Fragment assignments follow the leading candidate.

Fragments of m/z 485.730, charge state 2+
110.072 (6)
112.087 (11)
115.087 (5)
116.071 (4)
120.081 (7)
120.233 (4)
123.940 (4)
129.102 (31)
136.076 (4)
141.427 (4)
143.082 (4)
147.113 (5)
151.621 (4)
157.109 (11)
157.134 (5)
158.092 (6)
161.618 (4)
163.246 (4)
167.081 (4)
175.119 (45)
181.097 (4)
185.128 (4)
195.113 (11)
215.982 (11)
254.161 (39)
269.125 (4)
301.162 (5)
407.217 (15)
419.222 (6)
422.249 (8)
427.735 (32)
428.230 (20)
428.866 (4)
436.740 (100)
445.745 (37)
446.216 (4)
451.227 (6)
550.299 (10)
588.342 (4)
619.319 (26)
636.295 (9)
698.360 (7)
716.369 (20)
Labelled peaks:
imm(R-NH3)	112.087
imm(F)	120.081
y1-H2O	157.109
y1-NH3	158.092
y1	175.119
b2	254.161
b4-H3PO4	422.249
p-H3PO4++	436.740
y3	451.227
y4	550.299
y5-H3PO4	619.319
b6-H3PO4	698.360
y6-H3PO4	716.369
ID: RPS(+79.97)VFER
Estimated confidence: confident
Mods: phosphorylation on S3 | Molecular formula: C39H64N13O14P | Monoisotopic mass: 969.4433 Da | Cleavages seen: 4 of 6 | Organism: Homo sapiens | Precursor neutral mass: 969.445 Da | Stretches of unproven order: R1-P2, F5-E6

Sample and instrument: The sample was obtained from Homo sapiens. The study examines the signalling pathways downstream of the mammalian 3' end processing factor CFIm. Human cell lines with siRNA knockdown or stable overexpression of CFIm25 (NUDT21) or CFIm68 (CPSF6) were profiled by multi-omics, including TMT-labelled proteome and phosphoproteome analysis. These runs are phosphopeptide-enriched TMT pools that each combine several conditions. Sample conditions: material: cultured cells (cell line). Acquisition was done on Q Exactive HF.